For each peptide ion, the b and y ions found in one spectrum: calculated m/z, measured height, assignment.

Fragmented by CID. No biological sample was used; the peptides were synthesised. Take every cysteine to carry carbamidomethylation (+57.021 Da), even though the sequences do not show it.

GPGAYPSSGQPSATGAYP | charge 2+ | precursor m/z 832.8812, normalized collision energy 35
1549.692  46 b17 | 1386.628  70 b16 | 1382.622  4 y14 | 1315.591  1 b15 |
1258.570  13 b14 | 1219.559  19 y13 | 1157.522  18 b13 | 1122.506  1 y12 |
1086.485  6 b12 | 1035.474  6 y11 | 999.453  4 b11 | 948.442  4 y10 |
902.400  100 b10 | 891.421  7 y9 | 774.342  13 b9 | 763.362  53 y8 |
717.320  21 b8 | 666.309  3 y7 | 630.288  17 b7 | 579.277  4 y6 |
543.256  4 b6 | 508.240  5 y5 | 446.203  50 b5 | 407.193  2 y4 |
350.171  1 y3 | 283.140  11 b4 | 279.134  16 y2

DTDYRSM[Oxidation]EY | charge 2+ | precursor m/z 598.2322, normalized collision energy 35
1080.430  1 y8 | 1014.383  97 b8 | 979.383  83 y7 | 885.341  73 b7 |
864.356  48 y6 | 738.305  14 b6 | 701.292  48 y5 | 651.273  59 b5 |
545.191  41 y4 | 540.719  12 y8^2 | 507.695  100 b8^2 | 495.172  10 b4 |
490.195  36 y7^2 | 458.159  14 y3 | 443.174  6 b7^2 | 432.681  1 y6^2 |
351.150  1 y5^2 | 332.109  20 b3 | 326.140  1 b5^2 | 311.124  12 y2 |
217.082  20 b2 | 182.081  20 y1

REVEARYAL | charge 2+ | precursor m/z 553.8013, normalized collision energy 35
975.501  1 b8 | 950.494  23 y8 | 904.464  1 b7 | 821.452  24 y7 |
741.400  1 b6 | 722.383  7 y6 | 593.341  100 y5 | 585.299  11 b5 |
522.303  3 y4 | 514.262  90 b4 | 488.254  52 b8^2 | 475.751  1 y8^2 |
452.735  12 b7^2 | 411.229  1 y7^2 | 385.219  7 b3 | 371.204  42 b6^2 |
366.202  2 y3 | 297.174  1 y5^2 | 293.153  1 b5^2 | 286.151  7 b2 |
261.655  1 y4^2 | 203.139  4 y2

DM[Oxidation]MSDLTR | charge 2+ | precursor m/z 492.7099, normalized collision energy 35
869.386  1 y7 | 810.301  4 b7 | 722.350  100 y6 | 709.253  7 b6 |
596.169  5 b5 | 591.310  59 y5 | 504.278  15 y4 | 481.142  8 b4 |
394.110  15 b3 | 389.251  10 y3 | 361.679  1 y6^2 | 296.158  1 y5^2 |
276.167  11 y2 | 263.070  38 b2 | 252.642  1 y4^2 | 175.119  5 y1

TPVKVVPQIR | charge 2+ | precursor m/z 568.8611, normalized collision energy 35
962.603  7 b9 | 938.615  9 y8 | 849.519  4 b8 | 839.546  49 y7 |
711.451  100 y6 | 624.408  24 b6 | 612.383  62 y5 | 525.340  27 b5 |
518.337  23 y9^2 | 513.314  52 y4 | 481.805  5 b9^2 | 469.811  29 y8^2 |
426.271  21 b4 | 425.263  1 b8^2 | 420.277  28 y7^2 | 416.262  1 y3 |
356.229  1 y6^2 | 312.708  1 b6^2 | 306.695  1 y5^2 | 298.176  20 b3 |
288.203  1 y2 | 263.173  1 b5^2 | 199.108  6 b2 | 175.119  3 y1

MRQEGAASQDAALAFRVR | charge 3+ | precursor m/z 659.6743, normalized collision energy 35
1547.727  1 b15 | 1329.622  1 b13 | 1216.537  5 b12 | 1146.638  3 y10 |
1145.500  7 b11 | 1074.463  40 b10 | 1018.579  2 y9 | 959.436  11 b9 |
923.488  3 y17^2 | 903.552  4 y8 | 901.952  22 b17^2 | 852.418  50 b16^2 |
845.437  36 y16^2 | 832.515  13 y7 | 831.378  19 b8 | 781.408  15 y15^2 |
774.367  12 b15^2 | 761.478  8 y6 | 744.346  24 b7 | 716.886  38 y14^2 |
700.833  4 b14^2 | 688.376  8 y13^2 | 673.309  11 b6 | 652.857  19 y12^2 |
648.394  96 y5 | 617.339  25 y11^2 | 608.772  8 b12^2 | 602.271  28 b5 |
577.357  29 y4 | 573.823  16 y10^2 | 573.254  16 b11^2 | 545.250  20 b4 |
537.735  17 b10^2 | 480.222  8 b9^2 | 452.280  100 y8^2 | 430.288  6 y3 |
416.761  7 y7^2 | 416.207  8 b3 | 416.193  8 b8^2 | 381.243  4 y6^2 |
372.677  5 b7^2 | 337.158  2 b6^2 | 324.701  6 y5^2 | 289.182  3 y4^2 |
288.149  10 b2 | 274.187  3 y2 | 273.129  1 b4^2